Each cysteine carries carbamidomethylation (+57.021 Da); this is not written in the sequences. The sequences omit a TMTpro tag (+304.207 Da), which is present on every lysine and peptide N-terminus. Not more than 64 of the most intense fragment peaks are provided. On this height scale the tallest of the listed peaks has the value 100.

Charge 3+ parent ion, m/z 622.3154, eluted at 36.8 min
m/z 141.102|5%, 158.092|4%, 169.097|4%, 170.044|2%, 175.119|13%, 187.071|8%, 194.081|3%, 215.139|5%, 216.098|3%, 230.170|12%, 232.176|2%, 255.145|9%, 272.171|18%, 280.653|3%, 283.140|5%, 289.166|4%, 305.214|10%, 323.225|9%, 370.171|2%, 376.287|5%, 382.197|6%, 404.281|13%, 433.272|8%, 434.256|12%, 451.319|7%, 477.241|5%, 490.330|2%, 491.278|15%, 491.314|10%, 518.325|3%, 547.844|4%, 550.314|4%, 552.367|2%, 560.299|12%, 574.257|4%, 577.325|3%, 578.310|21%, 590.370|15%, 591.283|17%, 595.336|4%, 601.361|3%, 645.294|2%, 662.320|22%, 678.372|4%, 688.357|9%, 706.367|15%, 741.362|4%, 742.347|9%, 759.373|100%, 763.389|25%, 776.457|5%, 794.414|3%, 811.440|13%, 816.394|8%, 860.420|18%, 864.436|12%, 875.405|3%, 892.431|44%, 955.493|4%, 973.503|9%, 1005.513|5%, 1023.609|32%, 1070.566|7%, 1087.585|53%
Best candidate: EGSQGELTPANSQSR
How sure: 99%
Modifications: only the fixed ones; Precursor error: -0.2 ppm; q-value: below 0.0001; Protein: COP9 signalosome complex subunit 1 (Gps1, Q99LD4); Species: Mus musculus; Neutral mass: 1863.924 Da
Peak annotations: 175.119 -> y1 | 477.241 -> y4 | 591.283 -> y5 | 662.320 -> y6 | 759.373 -> y7 | 860.420 -> y8 | 973.503 -> y9 | 434.256 -> b1 | 491.278 -> b2 | 578.310 -> b3 | 706.367 -> b4 | 763.389 -> b5 | 892.431 -> b6 | 1005.513 -> b7 | 158.092 -> y1-17 | 574.257 -> y5-17 | 645.294 -> y6-17 | 741.362 -> y7-18 | 742.347 -> y7-17 | 955.493 -> y9-18 | 560.299 -> b3-18 | 688.357 -> b4-18 | 875.405 -> b6-17 | 550.314 -> a3 | 678.372 -> a4 | 864.436 -> a6 | 141.102 -> internal PA-28 | 169.097 -> internal PA | 187.071 -> internal GE | 215.139 -> internal LT | 216.098 -> internal SQ | 283.140 -> internal PAN | 370.171 -> internal PANS | 305.214 -> intact tag

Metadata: The sample is from Mus musculus. Sample conditions: material: chondrocytes; extract: total protein (unenriched); fraction: 09. Protein cleavage by trypsin. The peptides were measured on Orbitrap Fusion Lumos.